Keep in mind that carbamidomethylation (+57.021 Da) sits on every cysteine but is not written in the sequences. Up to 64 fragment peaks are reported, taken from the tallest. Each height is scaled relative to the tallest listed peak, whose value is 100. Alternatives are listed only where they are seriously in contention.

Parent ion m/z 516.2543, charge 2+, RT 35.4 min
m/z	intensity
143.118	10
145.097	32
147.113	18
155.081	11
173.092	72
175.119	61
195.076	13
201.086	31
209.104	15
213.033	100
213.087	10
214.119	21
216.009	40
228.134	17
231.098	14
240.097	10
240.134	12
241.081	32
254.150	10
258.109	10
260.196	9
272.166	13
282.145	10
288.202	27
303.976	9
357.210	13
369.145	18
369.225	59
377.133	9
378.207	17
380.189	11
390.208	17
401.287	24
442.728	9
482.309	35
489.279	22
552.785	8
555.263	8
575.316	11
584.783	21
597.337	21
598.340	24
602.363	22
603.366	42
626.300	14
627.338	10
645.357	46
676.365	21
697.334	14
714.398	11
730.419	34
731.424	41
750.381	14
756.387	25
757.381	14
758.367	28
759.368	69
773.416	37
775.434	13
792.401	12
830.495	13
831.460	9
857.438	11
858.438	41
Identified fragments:
175.119  y1
288.202  y2
401.287  y3
645.357  y5
773.416  y6
756.387  y6-NH3
378.207  y6-H2O²⁺
442.728  y7-H2O²⁺
241.081  b2-H2O
369.145  b3-H2O
231.098  a2
Proposed sequence: EEQEDLLR
Probability: 0.95
Next best: none
Theoretical neutral mass: 1030.4931 Da | Share of listed intensity explained: 21% | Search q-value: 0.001 | Species: Bos taurus | Neutral mass: 1030.494 Da
Another precursor seems to contribute: EAVQLVNTR [z=2] - b2 201.086, y3 390.208, y4 489.279, y5 602.363, y6 730.419

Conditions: The analysed material came from Bos taurus. Recorded for this sample: material: testes parenchyma. The proteins had been digested by trypsin. Acquisition: HCD on Q Exactive.